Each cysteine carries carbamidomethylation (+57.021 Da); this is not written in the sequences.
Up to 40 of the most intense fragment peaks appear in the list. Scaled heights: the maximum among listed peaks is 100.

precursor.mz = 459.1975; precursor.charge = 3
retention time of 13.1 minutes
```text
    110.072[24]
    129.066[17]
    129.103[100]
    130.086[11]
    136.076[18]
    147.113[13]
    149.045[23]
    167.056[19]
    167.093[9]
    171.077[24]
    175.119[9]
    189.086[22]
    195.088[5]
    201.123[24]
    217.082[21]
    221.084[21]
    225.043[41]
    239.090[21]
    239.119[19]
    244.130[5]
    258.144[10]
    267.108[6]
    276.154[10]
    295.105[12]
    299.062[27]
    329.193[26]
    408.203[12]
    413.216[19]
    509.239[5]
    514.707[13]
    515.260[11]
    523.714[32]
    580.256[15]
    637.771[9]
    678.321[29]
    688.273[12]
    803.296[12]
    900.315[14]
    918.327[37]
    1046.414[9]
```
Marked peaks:
147.113 y1 +K
276.154 y2 +E
413.216 y3 +H
688.273 y5 +CN[+0.9840]
803.296 y6 +D
918.327 y7 +D
1046.414 y8 +K
523.714 y8^2
580.256 y9^2 +I
637.771 y10^2 +D
217.082 b2 +TD
129.103 y1-18
130.086 y1-17
258.144 y2-18
900.315 y7-18
514.707 y8-18^2
189.086 a2
110.072 H immonium
Peptide call: TDIKDDCN[+0.9840]HEK
Match probability: 0.99
Chemical formula: C54H86N16O24S
Theoretical neutral mass: 1374.5722 Da
Precursor mass error: -1.1 ppm
Protein: Peroxiredoxin (cotE, Q18BV5)
Neutral mass: 1374.571 Da
Residues whose order the peaks leave open: C7-N8

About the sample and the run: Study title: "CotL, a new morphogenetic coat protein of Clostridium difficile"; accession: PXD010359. The sample under study is from Clostridioides difficile 630. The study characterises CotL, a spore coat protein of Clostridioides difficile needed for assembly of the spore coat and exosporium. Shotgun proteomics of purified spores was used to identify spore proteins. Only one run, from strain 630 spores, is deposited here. Recorded for this sample: strain: 630; material: spores; extract: total spore proteins, urea 8 M. Proteolytic enzyme: trypsin. Peptides were fragmented with HCD and the spectra were recorded on Q Exactive HF.